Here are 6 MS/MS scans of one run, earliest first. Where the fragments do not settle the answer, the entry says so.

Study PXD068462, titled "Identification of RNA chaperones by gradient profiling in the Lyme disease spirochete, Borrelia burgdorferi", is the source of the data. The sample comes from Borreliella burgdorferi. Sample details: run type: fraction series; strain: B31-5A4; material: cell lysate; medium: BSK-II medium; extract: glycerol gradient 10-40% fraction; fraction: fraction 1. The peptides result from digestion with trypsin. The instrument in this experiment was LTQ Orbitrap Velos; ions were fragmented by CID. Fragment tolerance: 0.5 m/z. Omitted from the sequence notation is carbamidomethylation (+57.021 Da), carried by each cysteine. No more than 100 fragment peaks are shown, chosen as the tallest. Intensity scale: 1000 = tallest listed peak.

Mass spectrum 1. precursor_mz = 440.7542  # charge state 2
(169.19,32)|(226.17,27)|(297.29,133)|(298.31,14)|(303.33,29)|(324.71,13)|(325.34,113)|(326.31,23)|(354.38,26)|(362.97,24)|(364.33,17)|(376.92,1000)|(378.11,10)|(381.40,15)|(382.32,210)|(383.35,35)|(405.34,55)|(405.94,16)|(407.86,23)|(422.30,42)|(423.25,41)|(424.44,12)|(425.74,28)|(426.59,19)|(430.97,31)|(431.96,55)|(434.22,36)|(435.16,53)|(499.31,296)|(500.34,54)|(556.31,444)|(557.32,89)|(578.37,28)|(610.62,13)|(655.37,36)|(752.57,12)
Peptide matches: no confident match
Precursor neutral mass: 879.494 Da

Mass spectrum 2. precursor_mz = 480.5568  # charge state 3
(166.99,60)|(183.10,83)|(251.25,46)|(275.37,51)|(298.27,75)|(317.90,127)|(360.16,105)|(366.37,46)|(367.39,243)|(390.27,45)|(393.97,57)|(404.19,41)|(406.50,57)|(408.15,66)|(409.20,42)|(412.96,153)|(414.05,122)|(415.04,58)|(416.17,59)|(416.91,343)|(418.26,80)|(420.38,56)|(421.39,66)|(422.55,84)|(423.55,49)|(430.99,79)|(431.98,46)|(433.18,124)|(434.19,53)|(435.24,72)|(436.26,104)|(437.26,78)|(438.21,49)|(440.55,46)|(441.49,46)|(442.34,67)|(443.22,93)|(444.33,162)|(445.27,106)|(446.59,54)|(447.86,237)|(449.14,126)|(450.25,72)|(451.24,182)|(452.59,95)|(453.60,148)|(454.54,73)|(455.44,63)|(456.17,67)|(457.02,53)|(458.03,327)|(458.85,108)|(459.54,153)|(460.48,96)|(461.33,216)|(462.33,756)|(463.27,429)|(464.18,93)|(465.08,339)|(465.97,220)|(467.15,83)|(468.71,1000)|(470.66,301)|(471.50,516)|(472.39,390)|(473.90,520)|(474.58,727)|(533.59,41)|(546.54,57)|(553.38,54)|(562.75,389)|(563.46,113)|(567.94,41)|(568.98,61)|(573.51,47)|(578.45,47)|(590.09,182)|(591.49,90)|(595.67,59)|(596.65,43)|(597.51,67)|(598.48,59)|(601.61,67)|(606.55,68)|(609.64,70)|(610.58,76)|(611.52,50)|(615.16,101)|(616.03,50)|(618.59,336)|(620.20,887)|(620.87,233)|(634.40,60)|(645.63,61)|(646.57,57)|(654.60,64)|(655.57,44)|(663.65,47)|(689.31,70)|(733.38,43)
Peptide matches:
1) EADYEVVDEDKK (prob. 80%)
Precursor neutral mass: 1438.649 Da
Peak identities: 620.20: y10^2+ | 474.58: precursor-18^3+ | 562.75: y9^2+ | 416.91: y7^2+ | 367.39: y6^2+ | 461.33: b8^2+ | 317.90: y5^2+ | 183.10: b2-18 | 634.40: y5 | 390.27: y3 | 733.38: y6

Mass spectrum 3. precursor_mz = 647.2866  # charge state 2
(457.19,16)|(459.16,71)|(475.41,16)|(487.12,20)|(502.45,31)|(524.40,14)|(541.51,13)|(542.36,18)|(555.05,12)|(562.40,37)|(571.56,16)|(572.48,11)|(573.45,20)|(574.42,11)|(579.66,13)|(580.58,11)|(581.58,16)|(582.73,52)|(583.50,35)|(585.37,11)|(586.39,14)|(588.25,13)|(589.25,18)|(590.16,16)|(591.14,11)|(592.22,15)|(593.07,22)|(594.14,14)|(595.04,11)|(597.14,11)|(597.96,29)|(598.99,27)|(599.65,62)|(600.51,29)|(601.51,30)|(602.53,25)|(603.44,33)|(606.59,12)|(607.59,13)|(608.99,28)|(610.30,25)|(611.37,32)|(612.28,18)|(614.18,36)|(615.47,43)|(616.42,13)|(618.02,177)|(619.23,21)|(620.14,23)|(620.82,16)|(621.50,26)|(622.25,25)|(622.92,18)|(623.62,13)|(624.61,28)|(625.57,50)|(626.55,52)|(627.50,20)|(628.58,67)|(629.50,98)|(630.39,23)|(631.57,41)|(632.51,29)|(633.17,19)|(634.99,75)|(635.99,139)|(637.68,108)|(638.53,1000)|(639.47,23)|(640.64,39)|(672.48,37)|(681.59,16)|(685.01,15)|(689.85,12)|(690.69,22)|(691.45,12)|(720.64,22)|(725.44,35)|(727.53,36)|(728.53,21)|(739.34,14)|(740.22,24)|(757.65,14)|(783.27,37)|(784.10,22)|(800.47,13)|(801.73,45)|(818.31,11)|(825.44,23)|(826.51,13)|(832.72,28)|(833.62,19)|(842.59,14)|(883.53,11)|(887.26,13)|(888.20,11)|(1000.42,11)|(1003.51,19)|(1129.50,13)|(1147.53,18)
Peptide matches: unassigned
Precursor neutral mass: 1292.559 Da

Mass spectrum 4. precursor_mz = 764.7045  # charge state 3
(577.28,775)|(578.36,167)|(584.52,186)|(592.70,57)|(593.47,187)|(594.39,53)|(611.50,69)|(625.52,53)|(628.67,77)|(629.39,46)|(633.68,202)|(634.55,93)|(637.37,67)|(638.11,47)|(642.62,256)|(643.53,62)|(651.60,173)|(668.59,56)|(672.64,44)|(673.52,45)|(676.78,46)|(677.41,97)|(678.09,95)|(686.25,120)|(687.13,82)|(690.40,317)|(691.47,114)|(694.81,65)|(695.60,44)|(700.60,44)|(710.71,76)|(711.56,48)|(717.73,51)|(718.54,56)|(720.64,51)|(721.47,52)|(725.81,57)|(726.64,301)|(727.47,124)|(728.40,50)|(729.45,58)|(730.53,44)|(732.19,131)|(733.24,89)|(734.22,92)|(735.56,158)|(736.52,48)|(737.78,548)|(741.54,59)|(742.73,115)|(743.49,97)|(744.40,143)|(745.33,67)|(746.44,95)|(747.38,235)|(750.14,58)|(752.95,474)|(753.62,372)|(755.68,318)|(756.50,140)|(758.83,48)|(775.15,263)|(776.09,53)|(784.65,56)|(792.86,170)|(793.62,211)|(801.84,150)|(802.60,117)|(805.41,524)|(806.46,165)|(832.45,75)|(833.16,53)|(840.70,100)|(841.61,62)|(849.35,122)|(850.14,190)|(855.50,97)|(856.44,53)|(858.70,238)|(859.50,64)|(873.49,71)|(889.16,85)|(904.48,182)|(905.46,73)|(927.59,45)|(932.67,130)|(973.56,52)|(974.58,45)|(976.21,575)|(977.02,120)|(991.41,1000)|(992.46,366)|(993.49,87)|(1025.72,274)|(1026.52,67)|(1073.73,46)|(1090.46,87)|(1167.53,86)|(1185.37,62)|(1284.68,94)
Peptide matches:
1) QNVSSLDEKNSVSVDLPGEM(+15.99)K (prob. 95%)
2) QNVSSLDEKNSVSVDLP(+15.99)GEMK (prob. 5%)
The site of the modification is ambiguous.
PTMs: oxidation on M20; Intensity explained: 44%; Precursor neutral mass: 2291.092 Da; Residues whose order the peaks leave open: Q1-N2, K9-V12, P17-K21
Peak identities, assuming the first: 991.41: y9 | 577.28: y5 | 976.21: y18^2+ | 805.41: y7 | 992.46: y9 iso1 | 690.40: y6 | 1025.72: y19^2+ | 775.15: y14^2+ | 858.70: b16^2+ | 904.48: y8 | 651.60: b12^2+ | 792.86: b15-18^2+ | 578.36: y5 iso1 | 806.46: y7 iso1 | 735.56: b14-18^2+ | 801.84: b15^2+ | 744.40: b7 or b14^2+ | 932.67: y17^2+ | 691.47: y6 iso1 | 889.16: y16^2+ | 832.45: y15^2+ | 905.46: y8 iso1 | 873.49: b8 | 629.39: b6

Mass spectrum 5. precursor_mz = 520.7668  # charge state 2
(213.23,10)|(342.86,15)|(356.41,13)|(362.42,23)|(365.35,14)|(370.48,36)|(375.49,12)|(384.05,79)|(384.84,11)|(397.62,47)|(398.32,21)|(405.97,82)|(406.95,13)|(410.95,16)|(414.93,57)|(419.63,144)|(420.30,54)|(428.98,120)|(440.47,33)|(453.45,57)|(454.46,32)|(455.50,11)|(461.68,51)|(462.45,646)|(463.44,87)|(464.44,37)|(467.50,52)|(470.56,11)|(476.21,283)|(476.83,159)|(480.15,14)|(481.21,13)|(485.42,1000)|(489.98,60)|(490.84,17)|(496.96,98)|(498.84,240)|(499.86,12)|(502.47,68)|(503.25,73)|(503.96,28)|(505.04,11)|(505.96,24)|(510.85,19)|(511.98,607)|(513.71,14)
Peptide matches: unknown
Precursor neutral mass: 1039.519 Da

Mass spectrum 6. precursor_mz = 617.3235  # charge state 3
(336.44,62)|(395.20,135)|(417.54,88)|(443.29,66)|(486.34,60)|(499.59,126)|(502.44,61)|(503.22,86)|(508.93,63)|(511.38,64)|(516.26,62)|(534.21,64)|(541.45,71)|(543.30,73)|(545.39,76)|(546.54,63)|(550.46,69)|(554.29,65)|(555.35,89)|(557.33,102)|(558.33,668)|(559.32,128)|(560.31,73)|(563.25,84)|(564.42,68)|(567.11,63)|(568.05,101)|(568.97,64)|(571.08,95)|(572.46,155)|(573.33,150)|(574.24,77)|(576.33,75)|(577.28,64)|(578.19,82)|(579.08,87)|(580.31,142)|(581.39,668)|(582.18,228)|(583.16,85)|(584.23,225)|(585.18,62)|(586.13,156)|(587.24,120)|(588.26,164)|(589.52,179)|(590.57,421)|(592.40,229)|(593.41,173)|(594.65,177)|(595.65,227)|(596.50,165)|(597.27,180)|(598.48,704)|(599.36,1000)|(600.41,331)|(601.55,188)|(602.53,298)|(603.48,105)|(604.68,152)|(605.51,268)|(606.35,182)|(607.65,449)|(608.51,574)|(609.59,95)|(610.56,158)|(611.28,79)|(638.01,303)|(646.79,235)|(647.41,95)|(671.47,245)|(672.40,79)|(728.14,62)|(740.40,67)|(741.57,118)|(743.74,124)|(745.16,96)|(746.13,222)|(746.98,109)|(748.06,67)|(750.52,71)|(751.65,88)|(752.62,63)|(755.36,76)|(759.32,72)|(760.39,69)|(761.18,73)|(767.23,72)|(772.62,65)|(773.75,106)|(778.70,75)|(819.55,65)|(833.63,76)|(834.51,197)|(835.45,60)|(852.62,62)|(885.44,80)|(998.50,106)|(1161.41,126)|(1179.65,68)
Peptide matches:
1) EAESKTISGLYIPENAK (prob. 80%)
Precursor neutral mass: 1848.949 Da
Peak identities: 558.33: y5 | 581.39: b11-18^2+ | 590.57: b11^2+ | 638.01: b12-18^2+ | 671.47: y6 | 834.51: y7 | 559.32: y5 iso1 | 503.22: y9^2+ | 672.40: y6 iso1 | 545.39: b5 | 761.18: y14^2+ | 759.32: b7 | 1179.65: b11 | 508.93: b10^2+ | 835.45: y7 iso1